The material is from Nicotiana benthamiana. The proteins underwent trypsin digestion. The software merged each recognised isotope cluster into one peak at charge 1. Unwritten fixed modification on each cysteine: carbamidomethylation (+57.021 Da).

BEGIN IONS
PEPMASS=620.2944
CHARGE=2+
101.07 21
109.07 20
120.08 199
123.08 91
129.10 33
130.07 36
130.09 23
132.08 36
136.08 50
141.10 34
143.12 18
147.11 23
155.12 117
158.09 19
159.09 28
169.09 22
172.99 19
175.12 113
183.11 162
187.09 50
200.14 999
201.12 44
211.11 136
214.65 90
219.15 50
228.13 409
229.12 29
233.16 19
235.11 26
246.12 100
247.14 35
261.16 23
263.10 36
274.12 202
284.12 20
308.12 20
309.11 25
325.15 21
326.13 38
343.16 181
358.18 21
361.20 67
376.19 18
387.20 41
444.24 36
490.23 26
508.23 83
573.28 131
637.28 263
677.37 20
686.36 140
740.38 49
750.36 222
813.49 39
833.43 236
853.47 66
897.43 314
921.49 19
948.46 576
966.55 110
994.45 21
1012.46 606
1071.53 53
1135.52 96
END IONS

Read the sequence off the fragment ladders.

The precursor, m/z 620.2944 with charge state 2+, has neutral mass 1238.574 Da.

y series from the C-terminal end, starting value H2O + H+ (19.018):
y1 175.12: +156.10 = R
y2 361.20: +186.08 = W
y3 508.23: +147.03 = M(+15.99)
y4 637.28: +129.05 = E
y5 750.36: +113.08 = L/I
y6 897.43: +147.07 = F
y7 1012.46: +115.03 = D
The whole peptide (MH+) lies 227.12 above the last y ion, matching a gap consistent with A + R, or L/I + N, or Q + V

b-ion ladder, read starting at the N-terminus, from a single proton (1.007):
b2 228.13: +227.12 = a gap consistent with A + R, or L/I + N, or Q + V
b3 343.16: +115.03 = D
b4 490.23: +147.07 = F

Sequence with mass gaps: {227.12}DFLEM[Oxidation]WR. I and L are not distinguished.

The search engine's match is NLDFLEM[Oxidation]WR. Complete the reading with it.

- NL: calculated 227.127, observed 227.12
Calculated mass 1238.575 Da; observed 1238.574 Da.

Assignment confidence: almost certain, 98%
Explained peaks: 120.08 imm. F | 158.09 y1-NH3 | 159.09 imm. W | 175.12 y1 | 200.14 a2 | 201.12 LD-CO internal | 211.11 b2-NH3 | 228.13 b2 | 229.12 LD internal | 233.16 FL-CO internal | 235.11 DF-CO internal | 261.16 FL internal | 263.10 DF internal | 325.15 b3-H2O | 326.13 b3-NH3 | 343.16 b3 | 361.20 y2 | 376.19 LDF internal | 444.24 y3-CH4SO | 490.23 b4 | 508.23 y3 | 573.28 y4-CH4SO | 637.28 y4 | 686.36 y5-CH4SO | 750.36 y5 | 833.43 y6-CH4SO | 897.43 y6 | 948.46 y7-CH4SO | 994.45 y7-H2O | 1012.46 y7